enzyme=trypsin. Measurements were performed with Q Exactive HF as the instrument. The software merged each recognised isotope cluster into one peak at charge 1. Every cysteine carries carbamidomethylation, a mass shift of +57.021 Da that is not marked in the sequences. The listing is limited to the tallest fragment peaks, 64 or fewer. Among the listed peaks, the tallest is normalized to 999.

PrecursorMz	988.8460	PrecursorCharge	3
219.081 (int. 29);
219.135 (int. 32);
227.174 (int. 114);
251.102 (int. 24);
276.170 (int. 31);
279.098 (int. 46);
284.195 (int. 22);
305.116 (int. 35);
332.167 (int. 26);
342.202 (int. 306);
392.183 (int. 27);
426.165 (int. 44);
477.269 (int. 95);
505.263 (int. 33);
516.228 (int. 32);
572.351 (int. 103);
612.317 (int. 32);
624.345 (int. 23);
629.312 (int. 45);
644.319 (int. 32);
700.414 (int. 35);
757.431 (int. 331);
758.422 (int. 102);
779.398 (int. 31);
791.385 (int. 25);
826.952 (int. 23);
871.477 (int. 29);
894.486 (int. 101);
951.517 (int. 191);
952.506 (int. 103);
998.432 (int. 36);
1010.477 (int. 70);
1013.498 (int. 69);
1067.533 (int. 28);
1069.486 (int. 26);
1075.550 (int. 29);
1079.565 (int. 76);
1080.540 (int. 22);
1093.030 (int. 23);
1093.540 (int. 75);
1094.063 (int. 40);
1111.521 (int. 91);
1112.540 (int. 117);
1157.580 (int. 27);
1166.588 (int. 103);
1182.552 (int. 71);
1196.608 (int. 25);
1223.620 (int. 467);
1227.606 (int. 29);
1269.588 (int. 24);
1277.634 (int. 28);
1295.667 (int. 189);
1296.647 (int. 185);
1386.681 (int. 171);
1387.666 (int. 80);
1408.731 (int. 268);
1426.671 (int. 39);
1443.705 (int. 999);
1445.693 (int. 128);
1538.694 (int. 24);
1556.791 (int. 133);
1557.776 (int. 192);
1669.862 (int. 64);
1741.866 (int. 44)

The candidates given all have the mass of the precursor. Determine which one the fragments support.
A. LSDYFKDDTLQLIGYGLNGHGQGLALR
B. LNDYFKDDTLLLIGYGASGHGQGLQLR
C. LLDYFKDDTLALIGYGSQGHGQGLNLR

Best fit: C

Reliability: confident, 99%
Explained peaks: 572.351 y(5); 700.414 y(6); 757.431 y(7); 894.486 y(8); 951.517 y(9); 1079.565 y(10); 1166.588 y(11); 1223.620 y(12); 612.317 y(12)^2; 1386.681 y(13); 1443.705 y(14); 1556.791 y(15); 1669.862 y(16); 227.174 b(2); 342.202 b(3); 505.263 b(4); 1010.477 b(8); 1111.521 b(9); 1295.667 b(11); 1408.731 b(12); 1426.671 y(14)-17; 1277.634 b(11)-18; 477.269 a(4); 251.102 internal-DY-28; 276.170 internal-FK; 279.098 internal-DY; 284.195 internal-LIG; 392.183 internal-LDY; 426.165 internal-DYF